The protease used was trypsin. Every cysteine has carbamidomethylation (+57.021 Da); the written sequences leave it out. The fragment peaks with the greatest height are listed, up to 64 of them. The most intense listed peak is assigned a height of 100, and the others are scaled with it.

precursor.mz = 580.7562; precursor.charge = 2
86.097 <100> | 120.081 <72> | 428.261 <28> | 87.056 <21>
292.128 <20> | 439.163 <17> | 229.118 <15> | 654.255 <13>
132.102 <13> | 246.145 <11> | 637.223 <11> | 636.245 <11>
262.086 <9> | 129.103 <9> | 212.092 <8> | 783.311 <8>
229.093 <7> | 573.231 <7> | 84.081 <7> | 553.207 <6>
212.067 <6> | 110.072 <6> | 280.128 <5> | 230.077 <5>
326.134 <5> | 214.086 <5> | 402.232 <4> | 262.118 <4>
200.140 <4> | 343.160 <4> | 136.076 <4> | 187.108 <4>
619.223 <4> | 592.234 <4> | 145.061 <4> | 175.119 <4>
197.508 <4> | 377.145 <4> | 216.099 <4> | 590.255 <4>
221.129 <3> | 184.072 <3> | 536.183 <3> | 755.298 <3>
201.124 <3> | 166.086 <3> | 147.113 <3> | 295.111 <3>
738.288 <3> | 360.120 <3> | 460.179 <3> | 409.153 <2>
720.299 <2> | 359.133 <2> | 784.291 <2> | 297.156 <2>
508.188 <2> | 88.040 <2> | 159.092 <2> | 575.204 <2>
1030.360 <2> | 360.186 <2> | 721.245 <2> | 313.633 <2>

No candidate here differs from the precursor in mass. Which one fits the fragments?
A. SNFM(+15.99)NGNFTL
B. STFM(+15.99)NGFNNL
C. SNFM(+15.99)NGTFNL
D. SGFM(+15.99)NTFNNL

D, i.e. SGFM(+15.99)NTFNNL. Count the b and y ions that match: 1 for A, 4 for B, 2 for C and 8 for D.

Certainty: high, 99%
Fragment annotation:
| m/z | ion |
|---|---|
| 86.097 | imm. L/I |
| 87.056 | imm. N |
| 120.081 | imm. F |
| 132.102 | y1 |
| 145.061 | b2 |
| 216.099 | int. NT |
| 229.093 | int. NN |
| 229.118 | y2-NH3 |
| 246.145 | y2 |
| 262.086 | int. M(+15.99)N |
| 262.118 | int. FN |
| 292.128 | b3 |
| 295.111 | int. FM(+15.99) |
| 343.160 | y3-NH3 |
| 360.186 | y3 |
| 409.153 | int. FM(+15.99)N |
| 439.163 | b4 |
| 536.183 | b5-NH3 |
| 553.207 | b5 |
| 590.255 | b6-CH4SO |
| 636.245 | b6-H2O |
| 637.223 | b6-NH3 |
| 654.255 | b6 |
| 783.311 | b7-H2O |
| 784.291 | b7-NH3 |